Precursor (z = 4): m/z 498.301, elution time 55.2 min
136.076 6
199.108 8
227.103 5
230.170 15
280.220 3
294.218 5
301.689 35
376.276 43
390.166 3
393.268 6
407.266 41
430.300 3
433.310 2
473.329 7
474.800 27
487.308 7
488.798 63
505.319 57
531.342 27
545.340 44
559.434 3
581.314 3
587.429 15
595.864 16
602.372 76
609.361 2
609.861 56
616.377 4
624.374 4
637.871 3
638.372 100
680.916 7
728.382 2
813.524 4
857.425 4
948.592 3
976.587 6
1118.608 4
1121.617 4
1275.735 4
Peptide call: [TMT6plex]-K[TMT6plex]PEYLEGLPEK[TMT6plex]
Conf.: 99%
Also possible: nothing close
Elemental formula: C84[13C]12H155N16[15N]3O25
Calculated monoisotopic mass: 1989.1755 Da
Intensity explained: 82%
Precursor neutral mass: 1989.175 Da
Fragment ions:
- y1, 376.276
- y2, 505.319
- y3, 602.372
- y3²⁺, 301.689
- b1, 587.429
- b1²⁺, 294.218
- b3, 813.524
- b3²⁺, 407.266
- b4, 976.587
- b4²⁺, 488.798
- b5²⁺, 545.340
- b6²⁺, 609.861
- b7, 1275.735
- b7²⁺, 638.372
- y2-H2O, 487.308
- a1, 559.434
- a4, 948.592
- internal-PE-CO, 199.108
- internal-PE, 227.103
- internal-PEY, 390.166
- immonium Y, 136.076
- cleaved tag, 230.170

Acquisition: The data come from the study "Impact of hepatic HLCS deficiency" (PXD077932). The sample derives from Mus musculus. Protein digestion was performed with trypsin. Which instrument and fragmentation? Orbitrap Fusion Lumos and HCD.